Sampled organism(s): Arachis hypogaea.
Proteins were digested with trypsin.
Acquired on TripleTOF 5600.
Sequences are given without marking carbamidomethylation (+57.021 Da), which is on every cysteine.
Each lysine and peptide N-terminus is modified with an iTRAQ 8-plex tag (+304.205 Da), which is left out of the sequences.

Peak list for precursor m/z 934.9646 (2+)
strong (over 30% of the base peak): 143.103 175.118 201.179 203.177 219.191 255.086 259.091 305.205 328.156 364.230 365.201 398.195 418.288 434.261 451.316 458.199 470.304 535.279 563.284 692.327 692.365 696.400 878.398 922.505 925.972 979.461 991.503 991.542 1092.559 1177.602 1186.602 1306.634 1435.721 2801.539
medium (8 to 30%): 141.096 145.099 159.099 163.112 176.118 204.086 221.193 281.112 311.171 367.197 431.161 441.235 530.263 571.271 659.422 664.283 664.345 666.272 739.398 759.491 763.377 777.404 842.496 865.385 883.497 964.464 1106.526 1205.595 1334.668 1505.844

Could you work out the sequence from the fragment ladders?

Since the precursor at m/z 934.9646 has charge 2+, its neutral mass is 1867.915 Da.

Start at 19.018 (water plus a proton) and follow the y series from the C-terminus:
y1 175.118: +156.100 = R
y 777.404: +602.286 = a gap, left open
y 991.542: +214.138 = a gap (could be L/I + T, in either order)
y 1177.602: +186.060 = a gap (could be W, or A + D, or E + G, in either order)
y 1306.634: +129.032 = E
Spacing between the final y ion and MH+: 562.29 = maybe E + E, after taking off the terminal +304.21

b series | from N-terminus | start H+ (1.007):
b1 434.261: +433.254 = E with the terminal +304.21
b3 692.327: +258.066 = maybe E + E
b4 763.377: +71.050 = A
b5 878.398: +115.021 = D
b6 979.461: +101.063 = T
b 1334.668: +355.207 = a gap, left open

b 434.261 plus y 1306.634 differs from the neutral mass plus two protons by 129.03 = E
b 979.461 plus y 777.404 differs from the neutral mass plus two protons by 113.06 = L/I
b 1334.668 plus y 777.404 differs from the neutral mass plus two protons by 242.14 = a gap (could be E + L/I, in either order)
b 1334.668 plus y 175.118 differs from the neutral mass plus two protons by 360.14 = a gap, left open

Putting the steps together: EEEADTL<gap 242.14><gap 360.14>R. This is not a full sequence. L is written for L/I.

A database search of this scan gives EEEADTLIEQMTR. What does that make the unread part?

Gap 242.14 -> IE (242.127)
Gap 360.14 -> QMT (360.147)
The whole peptide comes to 1867.914 Da, against 1867.915 measured.

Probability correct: 0.99
Interpreted peaks: 991.542 -> y8, 1306.634 -> y11, 878.398 -> b5, 434.261 -> b1, 692.327 -> b3, 1177.602 -> y10, 925.972 -> parent-H2O^2, 175.118 -> y1, 979.461 -> b6, 763.377 -> b4, 777.404 -> y6, 1334.668 -> b9, 664.345 -> a3